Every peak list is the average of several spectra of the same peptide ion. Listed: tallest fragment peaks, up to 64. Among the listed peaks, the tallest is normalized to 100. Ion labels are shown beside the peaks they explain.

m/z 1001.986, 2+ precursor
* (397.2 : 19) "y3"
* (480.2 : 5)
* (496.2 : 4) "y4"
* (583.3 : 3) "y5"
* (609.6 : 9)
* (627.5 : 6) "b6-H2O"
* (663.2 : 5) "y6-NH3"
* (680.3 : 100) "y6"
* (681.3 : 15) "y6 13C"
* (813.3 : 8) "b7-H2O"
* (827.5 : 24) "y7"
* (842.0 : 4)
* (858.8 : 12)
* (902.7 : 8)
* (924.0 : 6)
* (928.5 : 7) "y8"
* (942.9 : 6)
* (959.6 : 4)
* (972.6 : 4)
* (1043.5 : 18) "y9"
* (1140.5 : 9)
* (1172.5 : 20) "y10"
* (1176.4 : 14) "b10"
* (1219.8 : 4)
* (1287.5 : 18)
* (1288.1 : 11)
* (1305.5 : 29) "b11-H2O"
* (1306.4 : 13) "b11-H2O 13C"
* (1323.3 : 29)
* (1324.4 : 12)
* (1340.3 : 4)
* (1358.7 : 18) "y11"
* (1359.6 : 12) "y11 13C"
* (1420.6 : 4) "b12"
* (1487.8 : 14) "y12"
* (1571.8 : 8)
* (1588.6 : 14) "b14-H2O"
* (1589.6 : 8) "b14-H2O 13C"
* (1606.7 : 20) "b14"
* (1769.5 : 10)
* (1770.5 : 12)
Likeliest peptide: SLTTLEWEDTFPSVYSK
Estimated probability: 99%
Mods: none; Chemical formula: C92H135N19O31; Calculated monoisotopic mass: 2001.9571 Da; Explained intensity: 68%; Bonds covered: 10 of 16; Source protein: Pre-mRNA-splicing factor spp42 (spp42, O14187)

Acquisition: organism=Schizosaccharomyces pombe. Fragmentation was done with CID. Fragment m/z values are accurate only to about 0.5.